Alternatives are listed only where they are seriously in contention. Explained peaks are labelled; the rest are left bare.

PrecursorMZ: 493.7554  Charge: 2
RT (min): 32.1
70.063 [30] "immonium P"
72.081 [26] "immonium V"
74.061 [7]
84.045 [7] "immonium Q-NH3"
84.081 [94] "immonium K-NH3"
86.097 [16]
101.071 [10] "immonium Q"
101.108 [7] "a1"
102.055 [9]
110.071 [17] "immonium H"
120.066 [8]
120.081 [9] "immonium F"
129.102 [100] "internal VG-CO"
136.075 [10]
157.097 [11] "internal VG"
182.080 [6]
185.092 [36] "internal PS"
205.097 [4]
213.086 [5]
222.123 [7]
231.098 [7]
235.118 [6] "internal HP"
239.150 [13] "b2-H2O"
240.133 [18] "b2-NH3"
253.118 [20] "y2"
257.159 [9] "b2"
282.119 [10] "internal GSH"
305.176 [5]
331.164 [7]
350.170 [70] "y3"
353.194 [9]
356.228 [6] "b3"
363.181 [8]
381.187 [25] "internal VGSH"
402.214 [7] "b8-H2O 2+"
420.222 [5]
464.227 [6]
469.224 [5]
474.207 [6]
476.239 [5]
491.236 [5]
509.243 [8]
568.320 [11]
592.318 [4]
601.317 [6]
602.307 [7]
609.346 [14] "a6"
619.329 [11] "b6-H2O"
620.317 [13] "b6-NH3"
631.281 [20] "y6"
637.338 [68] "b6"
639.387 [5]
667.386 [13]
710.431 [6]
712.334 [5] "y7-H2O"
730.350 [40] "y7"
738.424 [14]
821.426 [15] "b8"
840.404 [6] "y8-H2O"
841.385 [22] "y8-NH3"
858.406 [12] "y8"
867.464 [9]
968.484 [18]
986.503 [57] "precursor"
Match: KQVGSHPSF (99%)
Mods: none; Elemental formula: C44H67N13O13; Monoisotopic mass: 985.4981 Da; Mass error: -1.9 ppm; Explained intensity: 77%; Bonds covered: 6 of 8; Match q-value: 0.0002; Source protein: Zinc finger MYM-type protein 2 (ZMYM2, Q9UBW7); Species: Homo sapiens; Neutral mass: 985.496 Da; Residues whose order the peaks leave open: G4-H6

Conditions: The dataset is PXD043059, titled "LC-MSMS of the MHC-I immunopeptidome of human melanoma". Sample organism: Homo sapiens. The sample: extract: MHC class I immunoprecipitated peptides. Note that the peptides were measured with no protease digestion. MS/MS acquired on orbitrap.